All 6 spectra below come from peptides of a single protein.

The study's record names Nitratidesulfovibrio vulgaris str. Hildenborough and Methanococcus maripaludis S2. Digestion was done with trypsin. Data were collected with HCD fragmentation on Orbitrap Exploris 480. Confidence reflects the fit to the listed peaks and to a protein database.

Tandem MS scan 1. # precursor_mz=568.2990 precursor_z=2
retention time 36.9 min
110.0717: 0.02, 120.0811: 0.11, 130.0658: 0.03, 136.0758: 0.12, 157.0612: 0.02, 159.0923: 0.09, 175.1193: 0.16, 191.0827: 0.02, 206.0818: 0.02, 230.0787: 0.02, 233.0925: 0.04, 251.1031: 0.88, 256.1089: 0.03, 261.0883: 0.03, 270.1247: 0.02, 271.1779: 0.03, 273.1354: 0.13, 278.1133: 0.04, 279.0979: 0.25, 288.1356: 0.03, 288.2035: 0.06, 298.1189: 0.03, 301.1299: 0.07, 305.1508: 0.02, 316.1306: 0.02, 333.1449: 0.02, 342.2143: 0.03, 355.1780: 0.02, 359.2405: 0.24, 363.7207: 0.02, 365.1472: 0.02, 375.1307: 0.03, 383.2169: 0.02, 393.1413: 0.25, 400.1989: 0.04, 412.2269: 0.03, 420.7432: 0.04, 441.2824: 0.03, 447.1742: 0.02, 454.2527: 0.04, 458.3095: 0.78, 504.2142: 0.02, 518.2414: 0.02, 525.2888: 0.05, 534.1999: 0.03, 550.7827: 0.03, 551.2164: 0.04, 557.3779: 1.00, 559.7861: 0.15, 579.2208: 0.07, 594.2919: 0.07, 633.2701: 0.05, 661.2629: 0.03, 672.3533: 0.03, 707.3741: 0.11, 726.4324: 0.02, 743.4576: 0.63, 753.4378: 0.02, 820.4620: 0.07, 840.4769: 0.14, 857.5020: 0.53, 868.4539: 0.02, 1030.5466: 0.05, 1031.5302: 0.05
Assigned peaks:
y1 +R 175.1193
y2 +L 288.2035
y3 +A 359.2405
y4 +V 458.3095
y5 +V 557.3779
y6 +W 743.4576
y7 +N 857.5020
b2 +DY 279.0979
b3 +N 393.1413
b4 +W 579.2208
y2-NH3 271.1779
y3-NH3 342.2143
y4-NH3 441.2824
y6-NH3 726.4324
y6-NH3++ 363.7207
y7-NH3 840.4769
y7-NH3++ 420.7432
b2-H2O 261.0883
b3-H2O 375.1307
b5-NH3 661.2629
a2 251.1031
a3 365.1472
p-NH3++ 559.7861
internal NW-CO 273.1354
internal YN 278.1133
internal NW 301.1299
internal NWV 400.1989
imm Y 136.0758
imm W 159.0923
Top candidate: DYNWVVALR
Conf.: 99%

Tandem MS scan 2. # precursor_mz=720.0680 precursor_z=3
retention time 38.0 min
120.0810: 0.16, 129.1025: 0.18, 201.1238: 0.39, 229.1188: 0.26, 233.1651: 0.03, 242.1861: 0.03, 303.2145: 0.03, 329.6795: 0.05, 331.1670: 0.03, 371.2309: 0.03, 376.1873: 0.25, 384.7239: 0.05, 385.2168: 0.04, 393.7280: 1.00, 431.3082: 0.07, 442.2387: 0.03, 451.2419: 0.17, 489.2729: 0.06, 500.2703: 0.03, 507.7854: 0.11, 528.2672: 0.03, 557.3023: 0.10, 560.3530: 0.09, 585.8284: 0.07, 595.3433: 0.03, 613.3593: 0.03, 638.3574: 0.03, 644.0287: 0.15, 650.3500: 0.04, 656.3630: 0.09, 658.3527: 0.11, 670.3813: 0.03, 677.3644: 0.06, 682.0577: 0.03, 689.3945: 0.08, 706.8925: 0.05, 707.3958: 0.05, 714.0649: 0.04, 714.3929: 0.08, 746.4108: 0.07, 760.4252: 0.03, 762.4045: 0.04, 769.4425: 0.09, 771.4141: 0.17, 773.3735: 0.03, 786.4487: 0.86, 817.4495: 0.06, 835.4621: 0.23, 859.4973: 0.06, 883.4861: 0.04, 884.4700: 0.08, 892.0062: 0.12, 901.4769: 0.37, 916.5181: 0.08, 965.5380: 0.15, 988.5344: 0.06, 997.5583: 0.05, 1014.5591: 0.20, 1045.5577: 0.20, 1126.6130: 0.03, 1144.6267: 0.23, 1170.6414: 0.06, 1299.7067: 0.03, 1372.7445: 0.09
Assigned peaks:
y2 +RK 303.2145
y3 +K 431.3082
y4 +E 560.3530
y5 +E 689.3945
y6 +P 786.4487
y6++ 393.7280
y7 +D 901.4769
y7++ 451.2419
y8 +I 1014.5591
y8++ 507.7854
y10 +GV 1170.6414
y10++ 585.8284
y11++ +E 650.3500
y12++ +L 706.8925
y13++ +E 771.4141
y14++ +K 835.4621
y15++ +L 892.0062
y16++ +F 965.5380
y16+++ 644.0287
b2 +DI 229.1188
b3 +F 376.1873
b4 +L 489.2729
b6 +KE 746.4108
b7 +L 859.4973
b8 +E 988.5344
b9 +G 1045.5577
b10 +V 1144.6267
b12 +ID 1372.7445
y1-H2O 129.1025
y6-H2O++ 384.7239
y6-NH3++ 385.2168
y7-H2O++ 442.2387
y13-H2O++ 762.4045
y15-NH3++ 883.4861
b10-H2O 1126.6130
a2 201.1238
p-H2O+++ 714.0649
p-NH3+++ 714.3929
internal LK 242.1861
internal LKE 371.2309
internal KELE 500.2703
imm F 120.0810
y12++ M+1 707.3958
Top candidate: DIFLKELEGVIDPEEKRK
Conf.: 99%

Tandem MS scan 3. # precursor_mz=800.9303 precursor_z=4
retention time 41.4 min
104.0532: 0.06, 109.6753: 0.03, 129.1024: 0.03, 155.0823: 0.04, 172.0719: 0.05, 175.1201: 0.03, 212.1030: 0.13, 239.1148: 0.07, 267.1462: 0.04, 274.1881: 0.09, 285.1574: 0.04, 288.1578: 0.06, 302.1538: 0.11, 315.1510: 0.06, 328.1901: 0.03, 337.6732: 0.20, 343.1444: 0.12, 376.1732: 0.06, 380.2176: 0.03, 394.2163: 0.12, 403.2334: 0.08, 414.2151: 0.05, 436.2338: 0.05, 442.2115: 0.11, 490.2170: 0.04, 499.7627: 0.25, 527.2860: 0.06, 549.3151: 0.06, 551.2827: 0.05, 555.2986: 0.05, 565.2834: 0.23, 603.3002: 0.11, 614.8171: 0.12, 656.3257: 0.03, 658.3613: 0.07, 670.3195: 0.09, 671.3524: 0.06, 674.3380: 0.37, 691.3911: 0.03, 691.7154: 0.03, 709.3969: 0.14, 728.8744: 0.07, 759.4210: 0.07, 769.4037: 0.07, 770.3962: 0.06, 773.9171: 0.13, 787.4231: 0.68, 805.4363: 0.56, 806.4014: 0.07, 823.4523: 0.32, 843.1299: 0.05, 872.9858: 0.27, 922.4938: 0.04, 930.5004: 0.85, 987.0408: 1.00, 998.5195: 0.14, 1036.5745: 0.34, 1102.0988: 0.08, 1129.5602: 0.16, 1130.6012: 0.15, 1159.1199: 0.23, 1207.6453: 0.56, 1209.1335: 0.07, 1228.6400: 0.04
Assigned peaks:
y1 +R 175.1201
y2 +V 274.1881
y3 +E 403.2334
y7 922.4938
y9 +RE 1207.6453
y11++ +PL 709.3969
y12++ +E 773.9171
y13++ +V 823.4523
y14++ +V 872.9858
y15++ +D 930.5004
y16++ +L 987.0408
y16+++ 658.3613
y17++ +V 1036.5745
y17+++ 691.3911
y18++ +M 1102.0988
y19++ +G 1130.6012
y20++ +G 1159.1199
y21+++ +P 805.4363
y22+++ +L 843.1299
b2 +TH 239.1148
b3 +H 376.1732
b4 +N 490.2170
b5 +I 603.3002
b5++ 302.1538
b6 +A 674.3380
b6++ 337.6732
b7 +L 787.4231
b7++ 394.2163
b10 +PGG 998.5195
b10++ 499.7627
b11 +M 1129.5602
b11++ 565.2834
b12 +V 1228.6400
b12++ 614.8171
b14++ +LD 728.8744
b6-H2O 656.3257
b7-NH3 770.3962
internal PG 155.0823
internal PGG 212.1030
internal VLD 328.1901
internal PGGM 343.1444
internal HNIA 436.2338
internal PGGMV 442.2115
internal PGGMVL 555.2986
imm M 104.0532
Top candidate: THHNIALPGGMVLDVVEPLRELYKDEVR
Conf.: 99%

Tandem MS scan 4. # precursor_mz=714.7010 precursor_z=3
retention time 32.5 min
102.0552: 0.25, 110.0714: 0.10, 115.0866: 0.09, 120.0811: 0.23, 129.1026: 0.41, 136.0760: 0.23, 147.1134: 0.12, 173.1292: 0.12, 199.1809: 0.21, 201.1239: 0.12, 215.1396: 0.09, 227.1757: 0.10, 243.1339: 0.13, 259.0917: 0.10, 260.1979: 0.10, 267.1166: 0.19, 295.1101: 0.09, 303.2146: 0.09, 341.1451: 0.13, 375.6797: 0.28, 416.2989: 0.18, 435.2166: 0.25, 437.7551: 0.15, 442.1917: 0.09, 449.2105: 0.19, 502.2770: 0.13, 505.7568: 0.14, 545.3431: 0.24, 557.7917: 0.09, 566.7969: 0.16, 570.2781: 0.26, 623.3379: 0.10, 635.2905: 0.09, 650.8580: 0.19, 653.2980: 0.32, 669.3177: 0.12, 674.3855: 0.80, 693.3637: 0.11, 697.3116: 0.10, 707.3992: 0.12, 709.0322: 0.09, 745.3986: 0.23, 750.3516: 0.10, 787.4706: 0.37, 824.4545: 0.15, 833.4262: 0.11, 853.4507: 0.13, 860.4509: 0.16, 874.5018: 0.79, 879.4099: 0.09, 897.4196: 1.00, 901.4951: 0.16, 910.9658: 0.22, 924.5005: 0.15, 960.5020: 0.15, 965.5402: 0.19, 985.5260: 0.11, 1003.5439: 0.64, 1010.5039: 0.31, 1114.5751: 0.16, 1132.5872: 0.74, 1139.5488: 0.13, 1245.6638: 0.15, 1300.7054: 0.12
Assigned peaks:
y1 +K 147.1134
y2 +R 303.2146
y3 +I 416.2989
y4 +E 545.3431
y5 +E 674.3855
y6 +I 787.4706
y7 +S 874.5018
y7++ 437.7551
y8 +E 1003.5439
y8++ 502.2770
y9 +E 1132.5872
y9++ 566.7969
y10 +I 1245.6638
y10++ 623.3379
y12++ +PF 745.3986
y14++ +TE 860.4509
y15++ +K 924.5005
b2 +M(ox)F 295.1101
b5 +KTE 653.2980
b6 +P 750.3516
b6++ 375.6797
b7 +F 897.4196
b7++ 449.2105
b8 +I 1010.5039
b8++ 505.7568
b9 +E 1139.5488
b9++ 570.2781
y1-H2O 129.1026
y8-H2O 985.5260
y9-H2O 1114.5751
y9-H2O++ 557.7917
b5-H2O 635.2905
b7-CH4SO 833.4262
b7-H2O 879.4099
a2 267.1166
p-CH4SO+++ 693.3637
internal SI-CO 173.1292
internal SI 201.1239
internal IE-CO 215.1396
internal IE 243.1339
internal EE 259.0917
imm E 102.0552
imm F 120.0811
Top candidate: M(ox)FKTEPFIEESIEEIRK
Conf.: 99%

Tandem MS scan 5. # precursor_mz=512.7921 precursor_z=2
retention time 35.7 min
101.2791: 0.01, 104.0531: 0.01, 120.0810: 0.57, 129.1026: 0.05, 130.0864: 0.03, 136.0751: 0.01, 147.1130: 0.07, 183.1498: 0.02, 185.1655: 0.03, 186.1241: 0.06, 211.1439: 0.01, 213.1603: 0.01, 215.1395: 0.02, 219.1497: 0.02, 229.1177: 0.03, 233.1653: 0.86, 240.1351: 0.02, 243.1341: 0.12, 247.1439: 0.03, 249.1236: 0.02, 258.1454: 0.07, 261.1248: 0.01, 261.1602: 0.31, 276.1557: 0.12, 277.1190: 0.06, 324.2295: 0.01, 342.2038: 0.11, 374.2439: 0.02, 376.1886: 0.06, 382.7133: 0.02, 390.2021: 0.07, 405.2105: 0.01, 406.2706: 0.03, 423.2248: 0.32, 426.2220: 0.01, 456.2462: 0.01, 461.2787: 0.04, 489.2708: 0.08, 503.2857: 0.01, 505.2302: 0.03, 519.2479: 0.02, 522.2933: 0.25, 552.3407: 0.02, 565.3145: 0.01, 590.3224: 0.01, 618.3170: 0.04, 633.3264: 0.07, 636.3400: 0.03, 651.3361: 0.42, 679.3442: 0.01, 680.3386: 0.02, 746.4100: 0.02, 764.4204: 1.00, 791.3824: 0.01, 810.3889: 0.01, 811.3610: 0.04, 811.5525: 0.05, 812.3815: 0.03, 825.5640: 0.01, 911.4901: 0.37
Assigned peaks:
y1 +K 147.1130
y2 +E 276.1557
y3 +F 423.2248
y4 +V 522.2933
y5 +E 651.3361
y6 +I 764.4204
y6++ 382.7133
y7 +F 911.4901
y7++ 456.2462
b2 +LF 261.1602
b3 +I 374.2439
b4 +E 503.2857
y1-H2O 129.1026
y1-NH3 130.0864
y2-H2O 258.1454
y3-H2O 405.2105
y5-H2O 633.3264
y6-H2O 746.4100
a2 233.1653
internal IE-CO 215.1395
internal VF-CO 219.1497
internal EV 229.1177
internal IE 243.1341
internal VF 247.1439
internal FE-CO 249.1236
internal FE 277.1190
internal IEV 342.2038
internal EVF 376.1886
internal FIE 390.2021
internal FIEV 489.2708
internal EVFE 505.2302
imm F 120.0810
Top candidate: LFIEVFEK
Conf.: 99%

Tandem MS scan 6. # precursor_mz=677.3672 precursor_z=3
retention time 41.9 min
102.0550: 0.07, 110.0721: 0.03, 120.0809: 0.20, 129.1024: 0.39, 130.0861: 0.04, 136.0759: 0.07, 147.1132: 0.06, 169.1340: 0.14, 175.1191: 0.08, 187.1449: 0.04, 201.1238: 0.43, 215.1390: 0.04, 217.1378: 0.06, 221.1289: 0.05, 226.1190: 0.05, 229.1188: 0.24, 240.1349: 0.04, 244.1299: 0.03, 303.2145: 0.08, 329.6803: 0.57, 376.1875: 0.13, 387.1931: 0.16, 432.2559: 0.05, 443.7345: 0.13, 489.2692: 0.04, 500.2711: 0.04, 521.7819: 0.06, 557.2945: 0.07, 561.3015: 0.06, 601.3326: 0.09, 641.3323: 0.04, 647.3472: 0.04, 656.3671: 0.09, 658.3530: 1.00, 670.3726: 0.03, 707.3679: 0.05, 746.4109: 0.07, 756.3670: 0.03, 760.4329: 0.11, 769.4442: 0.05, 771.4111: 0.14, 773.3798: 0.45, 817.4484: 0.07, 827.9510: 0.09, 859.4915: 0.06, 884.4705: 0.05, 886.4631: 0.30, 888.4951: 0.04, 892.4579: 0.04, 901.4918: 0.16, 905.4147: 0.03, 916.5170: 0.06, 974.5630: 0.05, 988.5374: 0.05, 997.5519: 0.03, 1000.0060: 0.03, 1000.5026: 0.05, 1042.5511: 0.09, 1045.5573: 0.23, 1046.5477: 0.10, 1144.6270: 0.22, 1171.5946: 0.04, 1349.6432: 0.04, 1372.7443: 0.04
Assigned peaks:
y1 +R 175.1191
y2 +K 303.2145
y3 +E 432.2559
y4 +E 561.3015
y5 +P 658.3530
y5++ 329.6803
y6 +D 773.3798
y6++ 387.1931
y7 +I 886.4631
y7++ 443.7345
y9 +GV 1042.5511
y9++ 521.7819
y10 +E 1171.5946
y12++ +EL 707.3679
y13++ +K 771.4111
y14++ +L 827.9510
y15++ +F 901.4918
y15+++ 601.3326
b2 +DI 229.1188
b3 +F 376.1875
b4 +L 489.2692
b6 +KE 746.4109
b7 +L 859.4915
b8 +E 988.5374
b9 +G 1045.5573
b10 +V 1144.6270
b12 +ID 1372.7443
y5-NH3 641.3323
a2 201.1238
internal KELE 500.2711
imm E 102.0550
imm F 120.0809
Top candidate: DIFLKELEGVIDPEEKR
Conf.: 99%

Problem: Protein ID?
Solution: GMP synthase [glutamine-hydrolyzing] subunit B (guaAB, Q6LYU3, Methanococcus maripaludis).

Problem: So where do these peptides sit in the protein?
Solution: MFKTEPFIEESIEEIRK (1-17), DIFLKELEGVIDPEEKR (86-102), DIFLKELEGVIDPEEKRK (86-103), LFIEVFEK (108-115), THHNIALPGGMVLDVVEPLRELYKDEVR (143-170), DYNWVVALR (250-258).

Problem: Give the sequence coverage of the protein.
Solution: The protein has 310 residues and they cover 80 of them (26%).